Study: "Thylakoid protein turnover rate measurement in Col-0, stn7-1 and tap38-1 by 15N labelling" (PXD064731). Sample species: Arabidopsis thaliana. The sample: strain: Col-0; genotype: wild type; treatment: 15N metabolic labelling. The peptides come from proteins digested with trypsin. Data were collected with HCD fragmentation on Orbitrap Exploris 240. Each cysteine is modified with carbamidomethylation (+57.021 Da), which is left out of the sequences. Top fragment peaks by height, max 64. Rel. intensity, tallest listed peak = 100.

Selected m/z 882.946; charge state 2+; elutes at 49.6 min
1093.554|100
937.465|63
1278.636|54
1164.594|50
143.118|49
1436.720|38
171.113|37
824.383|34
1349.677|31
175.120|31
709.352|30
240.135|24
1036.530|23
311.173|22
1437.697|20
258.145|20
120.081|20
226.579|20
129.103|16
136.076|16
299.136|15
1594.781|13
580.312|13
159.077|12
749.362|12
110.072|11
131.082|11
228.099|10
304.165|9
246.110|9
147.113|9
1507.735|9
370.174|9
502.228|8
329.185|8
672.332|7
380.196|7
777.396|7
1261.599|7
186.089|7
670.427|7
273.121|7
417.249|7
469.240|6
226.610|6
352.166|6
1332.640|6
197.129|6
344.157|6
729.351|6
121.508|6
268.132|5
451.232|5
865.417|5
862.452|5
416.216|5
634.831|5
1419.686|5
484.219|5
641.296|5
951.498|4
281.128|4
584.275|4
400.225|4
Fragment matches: 175.120 y1; 304.165 y2; 417.249 y3; 580.312 y4; 709.352 y5; 824.383 y6; 937.465 y7; 1036.530 y8; 1093.554 y9; 1164.594 y10; 1278.636 y11; 1349.677 y12; 1436.720 y13; 1507.735 y14; 1594.781 y15; 171.113 b2; 258.145 b3; 329.185 b4; 416.216 b5; 672.332 b8; 729.351 b9; 400.225 y3-NH3; 1261.599 y11-NH3; 1332.640 y12-NH3; 1419.686 y13-NH3; 240.135 b3-H2O; 311.173 b4-H2O; 469.240 b6-H2O; 584.275 b7-NH3; 143.118 a2; 131.082 int. SA-CO; 159.077 int. SA; 186.089 int. AN; 228.099 int. SAS-H2O; 246.110 int. SAS; 273.121 int. SAN; 344.157 int. ASAN; 136.076 imm Y
Interpretation: AVSASANAGVIDEYLER
Conf.: near certain, 99%
Other possibilities: n/a
Monoisotopic mass: 1763.8690 Da; Intensity explained: 78%; Backbone bonds with an ion: 15 of 16; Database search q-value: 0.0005; Neutral mass: 1763.877 Da; Cleavage: one end was not made by the enzyme; Order not shown by the fragments: A1-V2